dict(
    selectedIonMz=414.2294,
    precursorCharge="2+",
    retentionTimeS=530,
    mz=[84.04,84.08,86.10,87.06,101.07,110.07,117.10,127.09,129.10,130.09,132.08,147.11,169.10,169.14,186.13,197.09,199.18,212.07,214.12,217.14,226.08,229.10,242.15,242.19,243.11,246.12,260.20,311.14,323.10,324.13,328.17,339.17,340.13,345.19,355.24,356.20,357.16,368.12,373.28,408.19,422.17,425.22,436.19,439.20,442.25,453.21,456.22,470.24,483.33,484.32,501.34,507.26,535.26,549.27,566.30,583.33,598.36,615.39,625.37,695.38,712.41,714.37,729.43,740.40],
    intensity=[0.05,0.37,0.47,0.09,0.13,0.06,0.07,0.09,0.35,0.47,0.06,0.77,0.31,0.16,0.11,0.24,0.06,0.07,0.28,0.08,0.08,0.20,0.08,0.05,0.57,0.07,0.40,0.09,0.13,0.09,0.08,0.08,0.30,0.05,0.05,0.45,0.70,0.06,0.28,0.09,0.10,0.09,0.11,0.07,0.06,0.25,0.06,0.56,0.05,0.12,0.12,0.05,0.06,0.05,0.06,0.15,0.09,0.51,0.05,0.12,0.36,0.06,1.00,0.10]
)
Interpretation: LMDAHLK (prob. 0.95)
Mods: none
Chemical formula: C36H62N10O10S
Error: +8.6 ppm
Intensity explained: 26%
Bonds covered: 4 of 6
Protein: Threonine--tRNA ligase, cytoplasmic (THS1, P04801)
Protein positions: 314-320
Observed mass: 826.444 Da
Fragment assignments:
y1	147.11
y2	260.20
y5	583.33
y6	714.37
y1-H2O	129.10
y1-NH3	130.09
y5-NH3	566.30
a2	217.14
imm. K-NH3	84.08
imm. L/I	86.10
imm. H	110.07

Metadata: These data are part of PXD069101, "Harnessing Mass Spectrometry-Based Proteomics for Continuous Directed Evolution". Species: Saccharomyces cerevisiae. The protease used was trypsin. Acquired with HCD fragmentation.